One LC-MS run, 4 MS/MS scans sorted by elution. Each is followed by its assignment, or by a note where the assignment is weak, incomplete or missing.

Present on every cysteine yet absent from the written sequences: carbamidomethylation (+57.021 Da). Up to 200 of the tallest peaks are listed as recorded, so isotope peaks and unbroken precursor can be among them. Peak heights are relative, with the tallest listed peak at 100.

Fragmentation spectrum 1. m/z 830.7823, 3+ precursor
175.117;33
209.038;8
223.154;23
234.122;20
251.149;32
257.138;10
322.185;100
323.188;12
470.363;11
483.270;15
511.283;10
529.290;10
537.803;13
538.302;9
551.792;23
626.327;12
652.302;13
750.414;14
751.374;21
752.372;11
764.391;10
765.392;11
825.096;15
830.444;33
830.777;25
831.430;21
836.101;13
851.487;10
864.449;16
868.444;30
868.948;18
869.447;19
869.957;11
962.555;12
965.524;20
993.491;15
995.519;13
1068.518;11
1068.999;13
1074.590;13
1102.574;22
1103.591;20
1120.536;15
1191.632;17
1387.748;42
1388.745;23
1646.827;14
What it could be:
1. LYRPLAHNHPVNDIVTVEFVR as its M+1 isotope [fairly high, 90%]
Labelled peaks: internal-LAH at 322.185; y12 at 1387.748; y1 at 175.117; prec+++ at 830.444; prec+++ iso1 at 830.777; y12 iso1 at 1388.745; b9++ at 551.792; b9 at 1102.574; b8 at 965.524; y10 at 1191.632; b8++ at 483.270; y6 at 750.414; a9 at 1074.590; internal-LAH iso1 at 323.188; y8 at 962.555; b13++ at 764.391; b7 at 851.487; b4-NH3++ at 257.138

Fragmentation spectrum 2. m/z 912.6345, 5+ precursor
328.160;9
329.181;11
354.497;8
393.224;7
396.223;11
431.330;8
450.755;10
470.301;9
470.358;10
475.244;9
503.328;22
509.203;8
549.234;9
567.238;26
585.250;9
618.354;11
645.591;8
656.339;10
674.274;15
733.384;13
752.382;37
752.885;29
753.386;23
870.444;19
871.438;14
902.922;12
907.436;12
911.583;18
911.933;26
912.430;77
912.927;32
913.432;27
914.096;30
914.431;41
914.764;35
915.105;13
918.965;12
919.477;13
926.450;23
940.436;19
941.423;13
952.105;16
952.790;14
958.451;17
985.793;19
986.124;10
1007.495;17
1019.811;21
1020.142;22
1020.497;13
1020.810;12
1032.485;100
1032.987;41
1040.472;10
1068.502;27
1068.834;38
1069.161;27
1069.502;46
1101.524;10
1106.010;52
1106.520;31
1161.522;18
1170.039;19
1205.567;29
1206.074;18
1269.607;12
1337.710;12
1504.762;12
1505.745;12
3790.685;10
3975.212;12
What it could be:
1. EGPEATPYLPNAIFTTNPYCRPDDYGIPVTAQHHDDKTVR as its M+3 isotope [medium, 75%]
2. EGPEATPYLPN[Deamidated]AIFTTNPYCRPDDYGIPVTAQHHDDKTVR as its M+2 isotope [very low, 5%]
3. EGPEATPYLPNAIFTTN[Deamidated]PYCRPDDYGIPVTAQHHDDKTVR as its M+2 isotope [very low, 5%]
The 1 Da shift has two readings: isotope or deamidation.
Labelled peaks (first sequence): y27+++ iso3 at 1069.502; y27+++ iso1 at 1068.834; y13++ at 752.382; y13++ iso1 at 752.885; y27+++ iso2 at 1069.161; y27+++ at 1068.502; b6-H2O at 567.238; y13++ iso2 at 753.386; y4 at 503.328; y7 at 870.444; y25+++ at 985.793; b9-H2O at 940.436; b9 at 958.451; y8 at 1007.495; y24+++ at 952.105; y6 at 733.384; y16++ at 918.965; y5 at 618.354; internal-LPNA at 396.223; internal-PYLPNA at 656.339; y25+++ iso1 at 986.124; b6 at 585.250

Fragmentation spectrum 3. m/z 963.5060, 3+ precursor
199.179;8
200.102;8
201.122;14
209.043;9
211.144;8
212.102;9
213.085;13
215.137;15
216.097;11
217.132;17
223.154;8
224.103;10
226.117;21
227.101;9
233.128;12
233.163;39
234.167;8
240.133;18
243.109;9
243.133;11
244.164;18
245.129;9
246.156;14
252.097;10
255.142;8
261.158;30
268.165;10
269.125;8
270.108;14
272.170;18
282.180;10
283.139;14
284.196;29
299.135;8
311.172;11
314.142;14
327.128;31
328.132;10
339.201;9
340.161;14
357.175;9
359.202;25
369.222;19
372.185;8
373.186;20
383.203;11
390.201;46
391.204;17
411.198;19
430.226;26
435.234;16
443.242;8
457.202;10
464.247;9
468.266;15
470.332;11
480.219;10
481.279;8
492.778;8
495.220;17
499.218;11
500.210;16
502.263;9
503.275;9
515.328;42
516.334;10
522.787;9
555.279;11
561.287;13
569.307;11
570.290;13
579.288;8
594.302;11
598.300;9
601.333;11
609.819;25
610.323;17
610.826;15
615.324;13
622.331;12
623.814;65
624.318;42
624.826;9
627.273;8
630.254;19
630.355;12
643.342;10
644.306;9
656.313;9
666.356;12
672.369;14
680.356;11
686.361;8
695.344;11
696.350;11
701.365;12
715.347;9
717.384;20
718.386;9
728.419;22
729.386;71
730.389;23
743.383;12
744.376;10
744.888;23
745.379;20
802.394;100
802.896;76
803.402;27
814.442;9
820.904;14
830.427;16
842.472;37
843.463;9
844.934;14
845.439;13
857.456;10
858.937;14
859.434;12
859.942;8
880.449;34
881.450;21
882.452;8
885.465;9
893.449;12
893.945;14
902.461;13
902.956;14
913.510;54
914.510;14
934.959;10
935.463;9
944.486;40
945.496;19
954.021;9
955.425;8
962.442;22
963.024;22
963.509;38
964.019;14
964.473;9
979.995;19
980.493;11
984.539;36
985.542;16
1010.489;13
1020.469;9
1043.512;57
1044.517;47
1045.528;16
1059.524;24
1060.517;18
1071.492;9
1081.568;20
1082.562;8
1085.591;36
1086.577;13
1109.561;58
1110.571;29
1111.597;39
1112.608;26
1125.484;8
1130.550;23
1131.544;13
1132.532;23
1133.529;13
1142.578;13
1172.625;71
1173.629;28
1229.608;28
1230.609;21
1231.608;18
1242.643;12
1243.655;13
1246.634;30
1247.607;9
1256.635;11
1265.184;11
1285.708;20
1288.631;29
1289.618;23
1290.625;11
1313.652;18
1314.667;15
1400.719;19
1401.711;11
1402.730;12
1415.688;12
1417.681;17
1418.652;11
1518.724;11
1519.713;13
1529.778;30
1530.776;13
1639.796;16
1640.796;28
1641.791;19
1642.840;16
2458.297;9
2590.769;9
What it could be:
1. SDGTPWRPIVHIEDISTAAIGALESPR [fairly high, 90%]
Labelled peaks: b14++ at 802.394; b14++ iso1 at 802.896; y7 at 729.386; y12 at 1172.625; b11++ at 623.814; b10 at 1109.561; y9 at 913.510; b11++ iso1 at 624.318; y8 at 842.472; y11 at 1085.591; y10 at 984.539; y15 at 1529.778; b11 at 1246.634; b10 iso1 at 1110.571; b11-NH3 at 1229.608; y12 iso1 at 1173.629; b14++ iso2 at 803.402; y3 at 359.202; y7 iso1 at 730.389; b13++ at 744.888; b11-NH3 iso1 at 1230.609; y13 at 1285.708; a10 at 1081.568; y14 at 1400.719; b18-NH3++ at 979.995; y2 at 272.170; b11-NH3 iso2 at 1231.608; internal-HIED at 495.220; y10 iso1 at 985.542; y16 at 1642.840; b16++ iso1 at 902.956; y6 at 672.369; b16-NH3++ at 893.945; y9 iso1 at 914.510; b15++ at 858.937; b16++ at 902.461; b9 at 1010.489; y15 iso1 at 1530.776; b16-H2O++ at 893.449; b15++ iso1 at 859.434; b10++ at 555.279; b12++ at 680.356; b18-NH3++ iso1 at 980.493; y14 iso1 at 1401.711; y5 at 601.333; b24-H2O++ at 1256.635; b15++ iso2 at 859.942; a10 iso1 at 1082.562; y2-NH3 at 255.142; y10++ at 492.778

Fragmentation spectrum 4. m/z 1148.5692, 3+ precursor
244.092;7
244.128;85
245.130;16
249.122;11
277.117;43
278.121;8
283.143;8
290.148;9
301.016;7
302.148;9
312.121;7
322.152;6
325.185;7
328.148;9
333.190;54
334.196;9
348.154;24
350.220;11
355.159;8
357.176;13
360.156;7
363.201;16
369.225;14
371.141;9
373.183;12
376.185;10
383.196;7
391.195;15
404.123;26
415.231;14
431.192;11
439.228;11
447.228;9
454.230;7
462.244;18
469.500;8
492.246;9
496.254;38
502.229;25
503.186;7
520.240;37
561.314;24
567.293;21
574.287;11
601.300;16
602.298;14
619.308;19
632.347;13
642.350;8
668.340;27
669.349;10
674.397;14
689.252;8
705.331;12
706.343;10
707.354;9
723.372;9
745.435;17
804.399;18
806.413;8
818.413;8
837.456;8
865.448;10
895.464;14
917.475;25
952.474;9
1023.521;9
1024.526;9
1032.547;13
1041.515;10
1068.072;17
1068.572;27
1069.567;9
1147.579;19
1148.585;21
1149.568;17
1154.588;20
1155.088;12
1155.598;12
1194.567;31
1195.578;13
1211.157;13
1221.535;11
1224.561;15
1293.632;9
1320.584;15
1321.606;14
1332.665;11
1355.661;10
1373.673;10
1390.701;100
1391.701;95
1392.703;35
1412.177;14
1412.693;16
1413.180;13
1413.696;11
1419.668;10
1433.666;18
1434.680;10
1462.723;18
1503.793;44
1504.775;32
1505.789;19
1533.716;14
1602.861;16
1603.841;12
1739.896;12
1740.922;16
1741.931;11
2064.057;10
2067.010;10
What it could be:
1. TAAFEVCDQLGDAPNLHVLPVGNAGNITAYWK as its M+2 isotope [fairly high, 95%]
Labelled peaks: y13 at 1390.701; y13 iso1 at 1391.701; b3 at 244.128; y2 at 333.190; y14 at 1503.793; internal-FE at 277.117; y3 at 496.254; b5 at 520.240; y13 iso2 at 1392.703; y11 at 1194.567; y5 at 668.340; y20++ iso1 at 1068.572; internal-CDQ at 404.123; b5-H2O at 502.229; internal-PNLHV at 561.314; internal-AFE at 348.154; y4 at 567.293; b6 at 619.308; internal-PNLH at 462.244; y20++ at 1068.072; a4 at 363.201; y15 at 1602.861; b3 iso1 at 245.130; b6-H2O at 601.300; b4 at 391.195; b6-H2O iso1 at 602.298; y26++ at 1412.177; internal-PNLHVL at 674.397; y7 at 895.464; y19++ at 1032.547; internal-DQL at 357.176; y11 iso1 at 1195.578; b4-H2O at 373.183; y16 at 1739.896; internal-FE-CO at 249.122; y7-H2O++ at 439.228; internal-LHV at 350.220; y5 iso1 at 669.349; internal-FEV at 376.185; y19 at 2064.057; y13-NH3 at 1373.673; y12 at 1293.632; y2 iso1 at 334.196; a5 at 492.246; y9 at 1023.521; y8 at 952.474; internal-AAF at 290.148; y9 iso1 at 1024.526; internal-FE iso1 at 278.121; internal-VCDQ at 503.186; internal-PNL at 325.185; internal-DQ at 244.092

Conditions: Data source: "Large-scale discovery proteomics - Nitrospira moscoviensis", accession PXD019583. The specimen is from Nitrospira moscoviensis. Experimental condition: run type: fraction series; strain: M-1; genome: NZ_CP011801.1; material: cells; medium: NOB mineral salts medium with nitrite; setting: membrane bioreactor, steady state; extract: soluble protein fraction, high pH reversed-phase fractionated; fraction: high pH fraction 6. The proteins underwent trypsin digestion. What were the spectra measured on? Q Exactive.